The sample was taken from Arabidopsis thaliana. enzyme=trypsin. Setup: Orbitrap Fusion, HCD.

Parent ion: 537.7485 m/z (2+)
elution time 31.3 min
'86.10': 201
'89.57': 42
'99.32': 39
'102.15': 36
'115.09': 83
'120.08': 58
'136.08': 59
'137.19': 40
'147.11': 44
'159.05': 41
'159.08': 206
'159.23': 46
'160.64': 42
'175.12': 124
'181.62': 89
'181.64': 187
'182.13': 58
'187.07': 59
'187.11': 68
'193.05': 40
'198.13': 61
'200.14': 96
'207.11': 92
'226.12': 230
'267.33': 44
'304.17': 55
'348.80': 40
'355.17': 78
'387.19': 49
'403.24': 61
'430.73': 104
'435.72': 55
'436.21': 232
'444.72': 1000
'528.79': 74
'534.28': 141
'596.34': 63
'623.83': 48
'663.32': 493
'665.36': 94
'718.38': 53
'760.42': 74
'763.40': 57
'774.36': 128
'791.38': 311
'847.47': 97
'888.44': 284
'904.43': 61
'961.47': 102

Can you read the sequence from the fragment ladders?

The precursor has m/z 537.7485 and charge 2+, which gives a neutral mass of 1073.482 Da.

Beginning at water plus a proton (19.018), read the y ions from the C-terminus:
y1 175.12: +156.10 = R
y2 304.17: +129.05 = E
y3 403.24: +99.07 = V
y4 534.28: +131.04 = M
y5 663.32: +129.04 = E
y6 791.38: +128.06 = Q
y7 888.44: +97.06 = P
Gap from the last y ion to MH+: 186.05 = possibly A + D, or E + G (order not shown)

Result: [gap 186.05]PQEMVER, incomplete where a mass is shown.

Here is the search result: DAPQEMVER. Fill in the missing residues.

186.05 = DA (calculated 186.064)
Whole peptide: calculated 1073.481 Da, measured 1073.482.

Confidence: 0.99
Fragment annotation: 175.12 is y1, 304.17 is y2, 403.24 is y3, 534.28 is y4, 663.32 is y5, 791.38 is y6, 888.44 is y7, 444.72 is y7^2+, 187.07 is b2, 774.36 is y6-NH3, 387.19 is y6-H2O^2+, 435.72 is y7-H2O^2+, 436.21 is y7-NH3^2+, 159.08 is a2, 198.13 is int(PQ-CO), 226.12 is int(PQ), 355.17 is int(PQE)